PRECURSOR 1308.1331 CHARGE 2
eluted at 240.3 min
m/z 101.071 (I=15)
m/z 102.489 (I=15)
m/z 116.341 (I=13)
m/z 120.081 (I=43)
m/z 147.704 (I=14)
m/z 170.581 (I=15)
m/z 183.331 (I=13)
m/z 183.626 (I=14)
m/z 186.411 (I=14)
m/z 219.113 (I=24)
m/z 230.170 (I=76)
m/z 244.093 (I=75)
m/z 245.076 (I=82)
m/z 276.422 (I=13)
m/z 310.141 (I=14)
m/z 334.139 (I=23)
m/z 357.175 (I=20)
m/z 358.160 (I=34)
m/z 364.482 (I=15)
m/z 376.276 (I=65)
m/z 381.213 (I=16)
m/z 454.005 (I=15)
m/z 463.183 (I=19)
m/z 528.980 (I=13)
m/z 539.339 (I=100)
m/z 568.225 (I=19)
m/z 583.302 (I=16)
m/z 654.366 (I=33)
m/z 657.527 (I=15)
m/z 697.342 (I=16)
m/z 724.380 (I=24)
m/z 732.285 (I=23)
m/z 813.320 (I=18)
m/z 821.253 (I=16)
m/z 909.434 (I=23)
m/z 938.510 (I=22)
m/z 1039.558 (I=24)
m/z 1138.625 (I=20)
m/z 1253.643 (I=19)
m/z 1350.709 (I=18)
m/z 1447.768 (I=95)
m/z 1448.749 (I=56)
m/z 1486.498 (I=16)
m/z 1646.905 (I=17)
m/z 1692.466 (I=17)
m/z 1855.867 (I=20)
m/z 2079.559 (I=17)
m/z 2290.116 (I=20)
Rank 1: DEIDQMFAAFPPDVTGNLDYK[TMT6plex] [99%]
Share of listed intensity explained: 62%; Backbone bonds with an ion: 12 of 20; Neutral mass: 2614.252 Da; Stretches of unproven order: D1-E2, D4-M6, F7-F10, G16-L18
Ions assigned: 101.071 = Q immonium, 120.081 = F immonium, 219.113 = int. FA, 230.170 = cleaved tag, 244.093 = int. DQ, 245.076 = b(2), 310.141 = int. PPD, 357.175 = int. IDQ, 358.160 = b(3), 376.276 = y(1), 539.339 = y(2), 654.366 = y(3), 724.380 = y(11)(2+), 732.285 = b(6), 938.510 = y(6), 1039.558 = y(7), 1138.625 = y(8), 1253.643 = y(9), 1350.709 = y(10), 1447.768 = y(11)

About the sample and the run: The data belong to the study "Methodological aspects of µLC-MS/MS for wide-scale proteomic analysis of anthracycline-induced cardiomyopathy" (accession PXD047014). Species: Oryctolagus cuniculus. Sample details: strain: New Zealand White; material: left ventricular myocardium; tmt channels: daunorubicin-treated and saline control, 3 animals each. The protease here was trypsin. Instrument: Q Exactive; fragmentation: HCD.